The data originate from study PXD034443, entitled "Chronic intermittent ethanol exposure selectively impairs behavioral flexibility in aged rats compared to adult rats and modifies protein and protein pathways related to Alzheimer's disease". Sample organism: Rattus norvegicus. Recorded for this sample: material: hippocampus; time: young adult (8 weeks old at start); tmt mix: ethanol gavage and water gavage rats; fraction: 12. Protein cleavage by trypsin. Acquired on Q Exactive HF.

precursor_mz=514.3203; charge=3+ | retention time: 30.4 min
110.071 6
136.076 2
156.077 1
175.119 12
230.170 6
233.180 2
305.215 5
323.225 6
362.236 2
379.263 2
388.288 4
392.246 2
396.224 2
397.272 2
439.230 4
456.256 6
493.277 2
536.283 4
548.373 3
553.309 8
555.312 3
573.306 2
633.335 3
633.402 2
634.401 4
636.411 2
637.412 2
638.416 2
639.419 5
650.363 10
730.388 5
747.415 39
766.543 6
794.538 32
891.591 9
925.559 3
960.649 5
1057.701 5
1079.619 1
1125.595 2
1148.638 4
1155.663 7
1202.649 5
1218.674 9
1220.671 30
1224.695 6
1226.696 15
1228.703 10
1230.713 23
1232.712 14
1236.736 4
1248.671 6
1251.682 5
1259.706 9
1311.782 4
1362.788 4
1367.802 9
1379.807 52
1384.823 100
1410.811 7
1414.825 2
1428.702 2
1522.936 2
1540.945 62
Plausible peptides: {"[TMTpro]-GK[TMTpro]PPPPPSR": "confident"}
Calculated mass: 1539.9382 Da | Mass error: +0.5 ppm | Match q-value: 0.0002 | Order not fixed by the main ion series: P6-S8
Fragment matches:
110.071 6 unknown
136.076 2 unknown
156.077 1 unknown
175.119 12 y1
230.170 6 unknown
233.180 2 unknown
305.215 5 intact tag
323.225 6 unknown
362.236 2 b1
379.263 2 unknown
388.288 4 unknown
392.246 2 unknown
396.224 2 unknown
397.272 2 unknown
439.230 4 y4-17
456.256 6 y4
493.277 2 unknown
536.283 4 y5-17
548.373 3 unknown
553.309 8 y5
555.312 3 unknown
573.306 2 int. PPPPPS
633.335 3 y6-17
633.402 2 unknown
634.401 4 unknown
636.411 2 unknown
637.412 2 unknown
638.416 2 unknown
639.419 5 unknown
650.363 10 y6
730.388 5 y7-17
747.415 39 y7
766.543 6 a2
794.538 32 b2
891.591 9 b3
925.559 3 unknown
960.649 5 unknown
1057.701 5 unknown
1079.619 1 unknown
1125.595 2 unknown
1148.638 4 unknown
1155.663 7 unknown
1202.649 5 unknown
1218.674 9 unknown
1220.671 30 unknown
1224.695 6 unknown
1226.696 15 unknown
1228.703 10 unknown
1230.713 23 unknown
1232.712 14 unknown
1236.736 4 unknown
1248.671 6 unknown
1251.682 5 unknown
1259.706 9 unknown
1311.782 4 unknown
1362.788 4 unknown
1367.802 9 unknown
1379.807 52 unknown
1384.823 100 unknown
1410.811 7 unknown
1414.825 2 unknown
1428.702 2 unknown
1522.936 2 unknown
1540.945 62 parent